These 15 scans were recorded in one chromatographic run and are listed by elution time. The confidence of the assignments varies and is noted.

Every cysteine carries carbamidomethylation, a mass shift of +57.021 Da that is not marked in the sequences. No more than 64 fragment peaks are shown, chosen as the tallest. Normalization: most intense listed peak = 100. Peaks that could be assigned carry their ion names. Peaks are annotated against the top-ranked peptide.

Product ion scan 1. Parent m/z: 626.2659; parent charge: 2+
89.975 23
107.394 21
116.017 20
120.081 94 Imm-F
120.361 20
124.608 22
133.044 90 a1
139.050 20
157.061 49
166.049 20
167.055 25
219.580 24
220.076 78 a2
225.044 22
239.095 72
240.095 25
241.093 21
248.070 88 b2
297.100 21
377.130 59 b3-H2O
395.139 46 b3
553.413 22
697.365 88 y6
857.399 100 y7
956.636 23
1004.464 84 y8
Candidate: CSFCGSSYRK
Estimated probability: 90%
Close rivals: nothing close
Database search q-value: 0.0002

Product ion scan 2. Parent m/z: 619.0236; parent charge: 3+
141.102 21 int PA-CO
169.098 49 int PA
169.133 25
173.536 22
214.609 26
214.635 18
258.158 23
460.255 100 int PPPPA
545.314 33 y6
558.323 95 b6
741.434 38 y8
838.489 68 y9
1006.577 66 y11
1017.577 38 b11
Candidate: KSVSGVPPPPAPPVGGAGRK
Estimated probability: 90%
Close rivals: nothing close
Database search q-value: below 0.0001
From protein: Uncharacterized protein (LtaPh_1706900, A0A640KEJ8)

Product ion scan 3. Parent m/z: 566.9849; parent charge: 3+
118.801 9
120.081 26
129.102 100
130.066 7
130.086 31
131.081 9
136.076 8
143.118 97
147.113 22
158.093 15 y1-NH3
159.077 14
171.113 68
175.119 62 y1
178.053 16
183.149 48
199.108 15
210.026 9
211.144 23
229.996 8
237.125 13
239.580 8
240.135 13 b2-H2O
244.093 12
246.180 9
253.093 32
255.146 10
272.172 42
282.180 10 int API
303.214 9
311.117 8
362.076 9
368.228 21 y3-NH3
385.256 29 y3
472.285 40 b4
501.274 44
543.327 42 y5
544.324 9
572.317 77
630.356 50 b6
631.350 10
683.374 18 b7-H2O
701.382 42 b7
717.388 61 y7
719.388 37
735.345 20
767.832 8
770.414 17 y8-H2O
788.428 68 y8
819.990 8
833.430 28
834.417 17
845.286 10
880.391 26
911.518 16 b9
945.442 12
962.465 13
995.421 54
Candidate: EKLTGTAPIASSASPLR
Estimated probability: 98%
Close rivals: nothing close
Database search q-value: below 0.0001
From protein: Uncharacterized protein (LtaPh_2214500, A0A640KHV4)
Further peaks fit a co-eluting peptide: GLENFATQPR [z=2] - 171.113 b2, 272.172 y2, 572.317 y5, 719.388 y6, 833.430 y7, 962.465 y8

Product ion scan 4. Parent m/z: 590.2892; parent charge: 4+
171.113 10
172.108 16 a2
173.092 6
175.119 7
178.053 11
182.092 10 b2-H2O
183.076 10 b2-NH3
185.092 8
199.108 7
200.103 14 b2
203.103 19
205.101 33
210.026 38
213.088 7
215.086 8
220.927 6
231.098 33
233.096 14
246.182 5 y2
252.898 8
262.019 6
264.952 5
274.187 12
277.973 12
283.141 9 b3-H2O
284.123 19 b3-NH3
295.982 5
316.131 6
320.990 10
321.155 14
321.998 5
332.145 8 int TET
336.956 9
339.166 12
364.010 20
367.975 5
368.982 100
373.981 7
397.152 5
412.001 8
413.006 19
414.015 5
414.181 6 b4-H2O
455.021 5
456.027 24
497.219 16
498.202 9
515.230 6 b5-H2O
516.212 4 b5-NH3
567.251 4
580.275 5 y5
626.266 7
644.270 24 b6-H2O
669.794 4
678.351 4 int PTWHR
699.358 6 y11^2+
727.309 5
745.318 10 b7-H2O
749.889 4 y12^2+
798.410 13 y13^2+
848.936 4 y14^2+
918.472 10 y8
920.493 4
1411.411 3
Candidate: QATMTETPTWHRPLQCSSVK
Estimated probability: 90%
Close rivals: nothing close
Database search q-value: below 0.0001
From protein: C2H2-type domain-containing protein (LtaPh_2903700, A0A640KKP7)

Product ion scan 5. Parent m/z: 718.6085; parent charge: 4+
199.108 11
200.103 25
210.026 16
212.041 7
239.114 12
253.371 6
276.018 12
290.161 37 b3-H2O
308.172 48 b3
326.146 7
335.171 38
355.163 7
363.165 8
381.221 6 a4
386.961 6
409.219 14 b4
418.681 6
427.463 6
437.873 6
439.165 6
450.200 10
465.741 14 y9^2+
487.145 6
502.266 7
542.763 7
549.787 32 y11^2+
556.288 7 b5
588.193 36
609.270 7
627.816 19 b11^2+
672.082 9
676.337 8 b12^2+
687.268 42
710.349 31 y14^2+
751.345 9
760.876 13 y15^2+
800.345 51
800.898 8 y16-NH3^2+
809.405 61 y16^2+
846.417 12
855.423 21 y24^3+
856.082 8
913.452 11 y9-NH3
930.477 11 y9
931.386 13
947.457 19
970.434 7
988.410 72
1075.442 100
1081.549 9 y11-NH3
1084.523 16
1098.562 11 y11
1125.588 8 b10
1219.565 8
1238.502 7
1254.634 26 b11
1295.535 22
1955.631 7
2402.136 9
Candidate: GLHTFIRDNAEPTSSFPAPSAATGRDR
Estimated probability: 90%
Close rivals: nothing close
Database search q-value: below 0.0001
From protein: Uncharacterized protein (LtaPh_2719700, A0A640KKQ5)

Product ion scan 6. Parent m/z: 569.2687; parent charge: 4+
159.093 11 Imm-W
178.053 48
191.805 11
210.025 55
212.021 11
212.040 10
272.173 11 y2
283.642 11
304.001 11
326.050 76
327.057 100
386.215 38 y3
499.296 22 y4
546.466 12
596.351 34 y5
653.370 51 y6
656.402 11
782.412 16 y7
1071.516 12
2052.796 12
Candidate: RRDAPSEWYDESEGPLNPR
Estimated probability: 90%
Close rivals: nothing close
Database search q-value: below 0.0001
From protein: Uncharacterized protein (LtaPh_3301000, A0A640KPW1)

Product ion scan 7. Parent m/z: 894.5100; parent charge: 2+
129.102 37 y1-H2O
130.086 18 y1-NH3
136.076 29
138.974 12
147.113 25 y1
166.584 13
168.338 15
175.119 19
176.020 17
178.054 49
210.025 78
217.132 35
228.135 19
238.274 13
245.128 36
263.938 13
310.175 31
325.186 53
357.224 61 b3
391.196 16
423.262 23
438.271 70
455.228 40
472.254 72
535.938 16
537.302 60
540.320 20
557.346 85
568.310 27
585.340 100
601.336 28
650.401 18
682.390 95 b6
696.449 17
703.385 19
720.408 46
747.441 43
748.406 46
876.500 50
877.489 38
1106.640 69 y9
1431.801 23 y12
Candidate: SLRPLDRQTIFNSIK
Estimated probability: 60%
Close rivals: none of these (confidence 40%)

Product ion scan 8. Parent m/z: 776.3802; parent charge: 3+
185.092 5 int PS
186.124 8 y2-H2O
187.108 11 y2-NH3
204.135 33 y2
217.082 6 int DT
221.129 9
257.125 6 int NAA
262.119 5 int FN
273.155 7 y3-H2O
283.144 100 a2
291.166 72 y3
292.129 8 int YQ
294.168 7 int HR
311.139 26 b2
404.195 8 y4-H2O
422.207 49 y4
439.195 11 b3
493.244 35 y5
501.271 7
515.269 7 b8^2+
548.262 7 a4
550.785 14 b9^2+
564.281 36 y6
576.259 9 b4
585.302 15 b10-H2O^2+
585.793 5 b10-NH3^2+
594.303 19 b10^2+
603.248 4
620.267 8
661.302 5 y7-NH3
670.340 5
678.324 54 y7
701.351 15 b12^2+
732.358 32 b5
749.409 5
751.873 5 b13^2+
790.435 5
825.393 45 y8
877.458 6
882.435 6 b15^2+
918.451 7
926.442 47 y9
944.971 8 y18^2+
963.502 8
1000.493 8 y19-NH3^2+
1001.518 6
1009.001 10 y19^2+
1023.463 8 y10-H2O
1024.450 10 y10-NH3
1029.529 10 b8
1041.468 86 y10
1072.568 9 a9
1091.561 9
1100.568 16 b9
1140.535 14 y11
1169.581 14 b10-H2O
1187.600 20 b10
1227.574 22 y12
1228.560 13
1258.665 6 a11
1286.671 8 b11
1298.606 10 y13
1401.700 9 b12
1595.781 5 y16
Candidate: FYQHRPSLASVDTFNAAMSGK
Estimated probability: 99%
Close rivals: nothing close
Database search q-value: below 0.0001
From protein: Uncharacterized protein (LtaPh_0801200, A0A640KAH6)

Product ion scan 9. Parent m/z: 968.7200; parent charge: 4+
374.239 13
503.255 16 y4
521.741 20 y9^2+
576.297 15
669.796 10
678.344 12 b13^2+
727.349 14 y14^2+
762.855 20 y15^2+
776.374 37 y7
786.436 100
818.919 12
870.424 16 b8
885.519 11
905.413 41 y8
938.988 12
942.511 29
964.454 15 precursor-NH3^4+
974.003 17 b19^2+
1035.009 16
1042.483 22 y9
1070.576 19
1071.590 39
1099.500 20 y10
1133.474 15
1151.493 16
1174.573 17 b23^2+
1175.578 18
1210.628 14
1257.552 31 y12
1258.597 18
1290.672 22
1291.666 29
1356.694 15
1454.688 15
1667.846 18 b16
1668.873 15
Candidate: LEAIRDGDTAALELQAHAASQADAPVSAGHEAAMQAER
Estimated probability: 90%
Close rivals: nothing close
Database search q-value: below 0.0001
From protein: Kinteoplast poly(A) polymerase complex 1 subunit (LtaPh_3228700, A0A640KPE5)

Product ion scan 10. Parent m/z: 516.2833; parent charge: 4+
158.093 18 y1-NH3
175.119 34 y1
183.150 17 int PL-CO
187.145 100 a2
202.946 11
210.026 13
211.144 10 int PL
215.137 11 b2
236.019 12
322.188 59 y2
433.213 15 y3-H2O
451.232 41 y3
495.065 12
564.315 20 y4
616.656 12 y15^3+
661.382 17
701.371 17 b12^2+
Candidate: TLDVREYRPLGTPIEFR
Estimated probability: 90%
Close rivals: nothing close
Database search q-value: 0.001
From protein: Enoyl-CoA hydratase/isomerase domain-containing protein (LtaPh_3633800, A0A640KUU3)

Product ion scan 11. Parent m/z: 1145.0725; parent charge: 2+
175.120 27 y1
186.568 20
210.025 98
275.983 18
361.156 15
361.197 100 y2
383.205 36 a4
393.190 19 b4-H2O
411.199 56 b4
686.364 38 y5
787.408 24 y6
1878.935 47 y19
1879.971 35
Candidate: VSSHPAGGGNGGSPNLLTPLDWR
Estimated probability: 60%
Close rivals: none of these (confidence 40%)

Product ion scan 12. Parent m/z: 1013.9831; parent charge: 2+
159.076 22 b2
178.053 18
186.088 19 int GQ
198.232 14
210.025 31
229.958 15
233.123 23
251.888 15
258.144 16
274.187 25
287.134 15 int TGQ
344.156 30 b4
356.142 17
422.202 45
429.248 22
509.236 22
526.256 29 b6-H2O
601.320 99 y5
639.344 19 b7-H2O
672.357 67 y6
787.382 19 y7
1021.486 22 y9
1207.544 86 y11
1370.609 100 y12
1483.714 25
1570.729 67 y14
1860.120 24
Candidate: GTGQLSIYGESFDAPEEVK
Estimated probability: 99%
Close rivals: nothing close
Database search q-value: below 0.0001
From protein: Cyclophilin-like protein (LtaPh_3632100, A0A640KWL3)

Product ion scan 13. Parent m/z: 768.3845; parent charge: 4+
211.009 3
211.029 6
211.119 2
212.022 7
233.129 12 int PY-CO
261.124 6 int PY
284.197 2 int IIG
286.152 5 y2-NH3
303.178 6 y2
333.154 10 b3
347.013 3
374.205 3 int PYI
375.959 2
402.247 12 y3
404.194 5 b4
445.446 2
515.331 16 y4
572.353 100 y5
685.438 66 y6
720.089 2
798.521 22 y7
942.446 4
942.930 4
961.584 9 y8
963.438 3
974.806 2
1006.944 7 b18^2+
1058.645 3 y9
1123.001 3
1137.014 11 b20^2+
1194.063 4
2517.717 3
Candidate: NAFALEHASQFHRGDSDEPYIIGLVQR
Estimated probability: 90%
Close rivals: nothing close
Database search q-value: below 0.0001
From protein: Uncharacterized protein (LtaPh_1612200, A0A640KCQ4)

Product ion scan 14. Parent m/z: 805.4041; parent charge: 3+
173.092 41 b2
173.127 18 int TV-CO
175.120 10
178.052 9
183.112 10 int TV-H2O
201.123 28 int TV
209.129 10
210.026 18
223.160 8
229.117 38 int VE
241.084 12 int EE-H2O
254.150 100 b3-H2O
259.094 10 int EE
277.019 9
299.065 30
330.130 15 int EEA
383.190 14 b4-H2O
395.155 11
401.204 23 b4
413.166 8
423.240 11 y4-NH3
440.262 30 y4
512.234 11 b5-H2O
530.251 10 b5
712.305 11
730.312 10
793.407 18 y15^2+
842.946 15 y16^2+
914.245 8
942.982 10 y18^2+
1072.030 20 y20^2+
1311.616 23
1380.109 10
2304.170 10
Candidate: ATVEEEAVGDLVDRMSSGKPPRA
Estimated probability: 90%
Close rivals: nothing close
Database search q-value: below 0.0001
From protein: Uncharacterized protein (LtaPh_0100600, A0A640K7S3)

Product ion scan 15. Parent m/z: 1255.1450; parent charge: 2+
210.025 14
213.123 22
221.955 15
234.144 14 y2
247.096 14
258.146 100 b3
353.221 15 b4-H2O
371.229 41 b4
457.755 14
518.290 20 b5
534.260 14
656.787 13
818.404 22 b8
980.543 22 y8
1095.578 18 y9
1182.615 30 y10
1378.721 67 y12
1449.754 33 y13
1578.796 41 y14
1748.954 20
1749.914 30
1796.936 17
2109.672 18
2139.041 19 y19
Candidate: SAVIFENGIEAPVSDDYLNKLSK
Estimated probability: 99%
Close rivals: nothing close
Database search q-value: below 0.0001
From protein: AMP-dependent synthetase/ligase domain-containing protein (LtaPh_3006500, A0A640KM09)

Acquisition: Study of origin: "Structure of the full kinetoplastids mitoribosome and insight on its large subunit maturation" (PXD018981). Species in the dataset: Leishmania tarentolae and Trypanosoma cruzi cruzi. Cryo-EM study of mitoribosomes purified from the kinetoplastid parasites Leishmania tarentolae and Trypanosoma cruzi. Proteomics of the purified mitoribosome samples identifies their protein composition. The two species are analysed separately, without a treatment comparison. Proteins were proteolysed with trypsin. Measured on Q Exactive.